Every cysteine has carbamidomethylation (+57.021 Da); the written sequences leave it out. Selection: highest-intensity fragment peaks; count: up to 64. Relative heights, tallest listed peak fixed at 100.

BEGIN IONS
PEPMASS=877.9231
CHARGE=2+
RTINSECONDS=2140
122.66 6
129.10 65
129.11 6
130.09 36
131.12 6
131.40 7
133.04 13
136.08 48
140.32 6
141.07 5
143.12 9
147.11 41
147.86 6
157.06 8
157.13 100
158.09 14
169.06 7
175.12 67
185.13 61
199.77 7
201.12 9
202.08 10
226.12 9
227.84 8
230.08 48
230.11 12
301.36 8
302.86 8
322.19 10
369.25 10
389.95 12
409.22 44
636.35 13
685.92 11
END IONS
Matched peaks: 175.12 -> y1, 322.19 -> y2, 409.22 -> y3, 636.35 -> y5, 185.13 -> b2, 158.09 -> y1-NH3, 157.13 -> a2, 201.12 -> int LS, 202.08 -> int ND-CO, 230.08 -> int ND
Call: LANDDSQFEVNLSFR (good)
Theoretical neutral mass: 1753.8271 Da
Mass error: +2.6 ppm
Matched intensity: 52%
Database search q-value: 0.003
Taxon: Vibrio anguillarum
Precursor neutral mass: 1753.832 Da

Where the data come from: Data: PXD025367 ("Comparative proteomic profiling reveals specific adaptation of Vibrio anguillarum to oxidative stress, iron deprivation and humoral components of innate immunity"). Source species: Vibrio anguillarum. The study examines how the fish pathogen Vibrio anguillarum adapts its proteome to conditions mimicking vibriosis: growth phase, oxidative stress, iron limitation and exposure to salmon serum (complement). Cell pellets and secretomes were profiled by label-free proteomics. Digestion was done with trypsin. Fragmentation: HCD; instrument: Q Exactive.